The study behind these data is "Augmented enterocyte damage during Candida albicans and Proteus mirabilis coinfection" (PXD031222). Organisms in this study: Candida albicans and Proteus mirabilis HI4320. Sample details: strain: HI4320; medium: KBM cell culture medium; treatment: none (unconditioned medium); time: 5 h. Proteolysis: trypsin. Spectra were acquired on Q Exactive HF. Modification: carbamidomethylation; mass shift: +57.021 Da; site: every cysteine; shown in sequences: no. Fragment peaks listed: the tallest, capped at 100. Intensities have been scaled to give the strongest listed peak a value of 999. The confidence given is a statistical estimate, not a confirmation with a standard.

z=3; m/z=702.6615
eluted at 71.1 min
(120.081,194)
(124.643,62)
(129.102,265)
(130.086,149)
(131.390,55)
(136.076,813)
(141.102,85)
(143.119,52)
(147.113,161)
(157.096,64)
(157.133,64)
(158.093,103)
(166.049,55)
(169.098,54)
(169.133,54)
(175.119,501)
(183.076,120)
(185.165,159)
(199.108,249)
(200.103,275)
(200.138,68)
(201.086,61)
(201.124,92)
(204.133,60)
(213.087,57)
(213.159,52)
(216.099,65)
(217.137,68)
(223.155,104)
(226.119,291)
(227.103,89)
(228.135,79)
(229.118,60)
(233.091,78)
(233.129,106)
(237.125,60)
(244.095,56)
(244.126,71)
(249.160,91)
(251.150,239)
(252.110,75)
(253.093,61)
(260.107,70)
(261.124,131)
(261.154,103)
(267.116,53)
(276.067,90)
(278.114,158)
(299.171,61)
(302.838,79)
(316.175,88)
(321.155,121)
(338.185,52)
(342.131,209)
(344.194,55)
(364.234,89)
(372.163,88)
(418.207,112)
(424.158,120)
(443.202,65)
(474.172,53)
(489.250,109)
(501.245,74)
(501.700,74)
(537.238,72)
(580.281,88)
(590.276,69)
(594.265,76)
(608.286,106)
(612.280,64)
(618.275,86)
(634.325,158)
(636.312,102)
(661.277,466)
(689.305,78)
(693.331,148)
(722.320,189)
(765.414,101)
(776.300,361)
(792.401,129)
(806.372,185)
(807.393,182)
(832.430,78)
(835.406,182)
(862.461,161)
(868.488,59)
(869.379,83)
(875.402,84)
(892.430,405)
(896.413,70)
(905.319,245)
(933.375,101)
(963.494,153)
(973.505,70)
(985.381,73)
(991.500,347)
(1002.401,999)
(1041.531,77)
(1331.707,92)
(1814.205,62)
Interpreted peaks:
- 175.12: y1
- 338.19: y2
- 501.25: y3
- 661.28: y4
- 776.30: y5
- 1002.40: y7
- 501.70: y7 2+
- 200.10: b2
- 299.17: b3
- 608.29: b6
- 722.32: b7
- 835.41: b8
- 418.21: b8 2+
- 892.43: b9
- 991.50: b10
- 158.09: y1-NH3
- 321.16: y2-NH3
- 985.38: y7-NH3
- 183.08: b2-NH3
- 590.28: b6-H2O
- 875.40: b9-NH3
- 580.28: a6
- 129.10: int VG-CO
- 157.10: int VG
- 185.17: int VI-CO
- 199.11: int PE-CO
- 200.14: int QV-CO
- 213.16: int VI
- 227.10: int PE
- 228.14: int QV
- 252.11: int HN
- 253.09: int DH
- 276.07: int DC
- 342.13: int PED
- 424.16: int GDHN
- 136.08: immonium Y
What it could be:
1. AQVGDHNIGVIPEDCYYR 0.99
Mods: only the fixed ones | Elemental formula: C91H136N26O30S | Theoretical neutral mass: 2104.9636 Da | Intensity explained: 53% | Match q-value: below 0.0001 | Source protein: Uridine kinase (udk, B4ESY8) | Order not fixed by the main ion series: A1-Q2, G4-H6, P12-E13